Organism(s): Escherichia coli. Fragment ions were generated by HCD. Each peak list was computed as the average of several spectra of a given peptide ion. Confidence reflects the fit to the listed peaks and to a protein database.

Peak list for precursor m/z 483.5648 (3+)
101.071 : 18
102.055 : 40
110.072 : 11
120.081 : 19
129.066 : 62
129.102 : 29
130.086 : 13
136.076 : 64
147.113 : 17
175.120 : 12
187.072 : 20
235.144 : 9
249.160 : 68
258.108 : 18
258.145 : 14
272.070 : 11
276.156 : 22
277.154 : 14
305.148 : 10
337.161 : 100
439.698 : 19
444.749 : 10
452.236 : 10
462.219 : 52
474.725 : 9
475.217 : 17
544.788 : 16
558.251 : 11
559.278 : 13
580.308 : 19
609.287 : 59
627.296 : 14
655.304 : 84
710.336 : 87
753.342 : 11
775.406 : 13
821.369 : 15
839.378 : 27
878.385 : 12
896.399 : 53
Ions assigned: immonium Q 101.07, a1 102.06, y1 175.12, b2-H2O 272.07, y8++ 444.75, y10++ 544.79, y11++ 580.31, y7 775.41
Best match: EC[Carbamidomethyl]AAEITDKAGQR (90%)
Mods: carbamidomethylation on C2
Molecular formula: C57H97N19O23S
Calculated mass: 1447.6725 Da
Matched intensity: 12%
Bonds covered: 5 of 12
Protein: Ribosomal RNA large subunit methyltransferase M (rlmM, P0ADR6)
Organism: Escherichia coli
Order taken from the database: E1-C2, A4-E5, T7-Q12